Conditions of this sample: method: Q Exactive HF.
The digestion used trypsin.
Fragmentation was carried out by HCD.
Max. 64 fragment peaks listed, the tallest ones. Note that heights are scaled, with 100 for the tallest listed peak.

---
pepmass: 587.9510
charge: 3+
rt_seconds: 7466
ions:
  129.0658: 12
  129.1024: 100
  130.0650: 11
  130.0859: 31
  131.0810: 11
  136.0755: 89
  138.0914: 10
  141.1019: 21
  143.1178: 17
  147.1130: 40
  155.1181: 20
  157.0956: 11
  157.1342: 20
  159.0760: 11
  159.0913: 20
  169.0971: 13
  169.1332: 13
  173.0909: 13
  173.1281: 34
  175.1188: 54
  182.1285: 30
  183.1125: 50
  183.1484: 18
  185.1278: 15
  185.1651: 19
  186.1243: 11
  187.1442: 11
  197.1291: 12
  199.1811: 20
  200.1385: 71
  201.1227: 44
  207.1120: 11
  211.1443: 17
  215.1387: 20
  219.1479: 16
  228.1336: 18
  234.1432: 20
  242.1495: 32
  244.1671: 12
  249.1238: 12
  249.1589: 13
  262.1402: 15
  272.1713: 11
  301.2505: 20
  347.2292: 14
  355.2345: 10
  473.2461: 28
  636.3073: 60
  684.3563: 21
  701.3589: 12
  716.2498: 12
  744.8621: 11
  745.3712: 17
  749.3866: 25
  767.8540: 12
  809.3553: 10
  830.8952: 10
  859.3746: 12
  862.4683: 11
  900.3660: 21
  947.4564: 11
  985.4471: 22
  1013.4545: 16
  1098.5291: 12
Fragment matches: a2 at 131.0810 | imm Y at 136.0755 | b2 at 159.0760 | y1 at 175.1188 | y2 at 272.1713 | y4 at 473.2461 | y5 at 636.3073 | y12 2+ at 701.3589 | b7 at 716.2498 | y6 at 749.3866 | y15 2+ at 830.8952 | y7 at 862.4683 | b9 at 900.3660 | b10 at 1013.4545
Possible peptides:
- TGDSFGELALLYNSPR, carrying a sodium ion in place of a proton (+21.982 Da) at an undetermined site (confidence 90%)
Source protein: Cyclic nucleotide-binding domain-containing protein (PANT1444_LOCUS20189, A0A7S0I3P2) | Position in protein: 111-126 | Measured neutral mass: 1760.831 Da